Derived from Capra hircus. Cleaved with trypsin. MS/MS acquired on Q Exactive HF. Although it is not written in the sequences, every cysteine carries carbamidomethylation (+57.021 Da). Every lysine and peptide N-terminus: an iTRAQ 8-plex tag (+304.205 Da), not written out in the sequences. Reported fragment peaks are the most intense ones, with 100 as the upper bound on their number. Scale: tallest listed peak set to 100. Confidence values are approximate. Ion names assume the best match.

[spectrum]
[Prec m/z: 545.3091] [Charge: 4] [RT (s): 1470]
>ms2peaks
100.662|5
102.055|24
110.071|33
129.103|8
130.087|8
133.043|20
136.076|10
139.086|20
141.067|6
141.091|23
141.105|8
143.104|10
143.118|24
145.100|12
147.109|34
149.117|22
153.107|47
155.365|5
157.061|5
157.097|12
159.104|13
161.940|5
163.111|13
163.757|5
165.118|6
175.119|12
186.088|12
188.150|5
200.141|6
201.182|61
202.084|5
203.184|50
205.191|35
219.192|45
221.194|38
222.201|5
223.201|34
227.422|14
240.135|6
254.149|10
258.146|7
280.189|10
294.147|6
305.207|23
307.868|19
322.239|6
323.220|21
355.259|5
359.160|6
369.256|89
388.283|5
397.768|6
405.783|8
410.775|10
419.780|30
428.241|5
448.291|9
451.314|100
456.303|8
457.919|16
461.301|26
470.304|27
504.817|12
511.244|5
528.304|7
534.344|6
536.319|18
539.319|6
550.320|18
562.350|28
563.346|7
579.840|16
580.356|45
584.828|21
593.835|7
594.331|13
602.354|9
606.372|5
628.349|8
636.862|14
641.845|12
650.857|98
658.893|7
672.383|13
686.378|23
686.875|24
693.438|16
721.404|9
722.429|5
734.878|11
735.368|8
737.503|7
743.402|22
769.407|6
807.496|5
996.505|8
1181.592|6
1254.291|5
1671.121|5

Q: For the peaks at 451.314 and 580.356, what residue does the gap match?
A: Taking the difference yields 129.042, in agreement with glutamate (E), residue mass 129.043.

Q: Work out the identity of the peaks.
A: y1 451.31; b6(2+) 650.86; b1(2+) 369.26; y2 580.36; b2(2+) 419.78; y2-H2O 562.35; b3(2+) 470.30; b3-H2O(2+) 461.30; E immonium 102.06; b7(2+) iso1 686.88; b7(2+) 686.38; b8(2+) 743.40; b5-H2O(2+) 584.83; C(cam) immonium 133.04; b4(2+) 550.32; y3 693.44; b6-H2O(2+) 641.85; b8-NH3(2+) 734.88; b2-H2O(2+) 410.78; b5(2+) 593.84; b1 737.50

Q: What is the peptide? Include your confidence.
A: KTTCSNANLEK [99%]

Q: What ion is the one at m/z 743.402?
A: m/z 743.402 is b8(2+): the first 8 residues (KTTCSNAN), charge 2+.

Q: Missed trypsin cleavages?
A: 1 in total, after K1.

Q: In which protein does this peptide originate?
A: Complement C5 (A0A8C2PES8), residues 1601 to 1611; number of other genes with the same peptide: 1.